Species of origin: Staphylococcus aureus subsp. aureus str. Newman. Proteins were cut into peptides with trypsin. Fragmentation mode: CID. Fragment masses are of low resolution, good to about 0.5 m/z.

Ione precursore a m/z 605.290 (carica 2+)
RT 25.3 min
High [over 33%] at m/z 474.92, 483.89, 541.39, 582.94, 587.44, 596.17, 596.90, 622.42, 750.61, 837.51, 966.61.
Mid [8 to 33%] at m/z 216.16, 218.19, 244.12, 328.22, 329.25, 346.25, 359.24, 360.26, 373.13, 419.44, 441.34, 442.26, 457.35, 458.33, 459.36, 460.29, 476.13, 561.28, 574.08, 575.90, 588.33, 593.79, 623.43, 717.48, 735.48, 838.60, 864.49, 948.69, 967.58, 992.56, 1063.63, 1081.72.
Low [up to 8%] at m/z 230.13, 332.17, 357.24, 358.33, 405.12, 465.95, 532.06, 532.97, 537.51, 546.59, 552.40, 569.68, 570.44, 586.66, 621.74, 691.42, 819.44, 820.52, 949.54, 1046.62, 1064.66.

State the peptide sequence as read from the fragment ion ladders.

The neutral mass calculated from the precursor m/z 605.290 and charge 2+ is 1208.565 Da.

The y ladder begins at 19.018 (water plus a proton) and is read from the C-terminus:
y2 218.19: +199.17 = possibly A + K/Q
y3 346.25: +128.06 = K/Q
y5 622.42: +276.17 = possibly E + F, or E + M(+15.99), or L/I + Y
y6 750.61: +128.19 = K/Q
y7 837.51: +86.90 = S
y8 966.61: +129.10 = E
y9 1081.72: +115.11 = D
From the last y ion to the intact peptide (MH+): 127.85 = A with the terminal +57.02

With a proton (1.007) as the starting point, the b ladder from the N-terminus reads:
b2 244.12: +243.11 = possibly D + K/Q, or E + N, or G + W, or R + S
b3 373.13: +129.01 = E
b4 460.29: +87.16 = S
b6 735.48: +275.19 = possibly C(+57.02) + D, or F + K/Q, or K/Q + M(+15.99)
b7 864.49: +129.01 = E
b8 992.56: +128.07 = K/Q
Step from the last b ion to MH+ less water: 199.00 = possibly A + K/Q

Between the cleavages of b 735.48 and y 622.42, by the precursor mass: 147.32 = F

Result: [Carbamidomethyl]-ADES(K/Q)FE(K/Q){199.17}, incomplete where a mass is shown.

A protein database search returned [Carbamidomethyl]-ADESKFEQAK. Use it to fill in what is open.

AK weighs 199.132, for the gap of 199.17.
Total: 1208.567 Da calculated, 1208.565 Da from the precursor.

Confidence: 0.90
Assigned peaks: 216.16: a2, 218.19: y2, 244.12: b2, 328.22: y3-H2O, 329.25: y3-NH3, 346.25: y3, 373.13: b3, 419.44: y7 2+, 442.26: b4-H2O, 457.35: y4-H2O, 460.29: b4, 483.89: y8 2+, 541.39: y9 2+, 596.17: p-H2O 2+, 622.42: y5, 623.43: y5 isotope, 717.48: b6-H2O, 735.48: b6, 750.61: y6, 837.51: y7, 838.60: y7 isotope, 864.49: b7, 966.61: y8, 967.58: y8 isotope, 992.56: b8, 1046.62: b9-NH3, 1063.63: b9 or y9-H2O, 1081.72: y9